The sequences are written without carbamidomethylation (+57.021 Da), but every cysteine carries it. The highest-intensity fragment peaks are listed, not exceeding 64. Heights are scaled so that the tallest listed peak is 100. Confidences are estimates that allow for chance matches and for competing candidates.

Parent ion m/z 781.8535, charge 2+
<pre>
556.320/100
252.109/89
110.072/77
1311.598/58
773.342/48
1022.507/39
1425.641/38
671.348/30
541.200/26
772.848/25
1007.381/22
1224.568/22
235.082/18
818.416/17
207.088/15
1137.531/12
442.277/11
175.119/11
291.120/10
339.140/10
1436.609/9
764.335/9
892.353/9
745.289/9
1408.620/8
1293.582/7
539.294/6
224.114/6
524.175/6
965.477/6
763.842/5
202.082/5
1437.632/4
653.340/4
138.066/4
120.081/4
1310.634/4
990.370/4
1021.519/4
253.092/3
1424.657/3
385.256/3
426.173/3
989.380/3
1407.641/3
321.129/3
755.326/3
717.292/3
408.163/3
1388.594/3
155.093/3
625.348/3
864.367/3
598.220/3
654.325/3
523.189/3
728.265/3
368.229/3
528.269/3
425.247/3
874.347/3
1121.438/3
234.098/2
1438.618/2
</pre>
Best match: HNSSDGFFN[+0.9840]NGPLR
Est. probability: 0.99
Modified residues: deamidation on N9; Elemental formula: C67H95N21O23; Bond coverage: 12 of 13; Source protein: Vasculin-like protein 1 (GPBP1L1, Q9HC44); Residues the ladder does not order: P12-L13
Fragment assignments:
110.072	imm. H
120.081	imm. F
175.119	y1
202.082	NS internal
224.114	a2
234.098	b2-H2O
235.082	b2-NH3
252.109	b2
321.129	b3-H2O
339.140	b3
368.229	y3-NH3
385.256	y3
408.163	b4-H2O
425.247	y4-NH3
426.173	b4
442.277	y4
523.189	b5-H2O
524.175	b5-NH3
539.294	y5-NH3
541.200	b5
556.320	y5
598.220	b6
654.325	y6-NH3
671.348	y6
717.292	a7
728.265	b7-NH3
745.289	b7
772.848	p-H2O²⁺
773.342	p-NH3²⁺
818.416	y7
864.367	a8
874.347	b8-H2O
892.353	b8
965.477	y8
989.380	b9-H2O
1007.381	b9
1022.507	y9
1121.438	b10
1137.531	y10
1224.568	y11
1293.582	y12-H2O
1311.598	y12
1388.594	b13
1407.641	y13-H2O
1408.620	y13-NH3
1425.641	y13

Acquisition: Derived from Homo sapiens. The digesting enzyme was trypsin. The spectra were recorded with HCD fragmentation.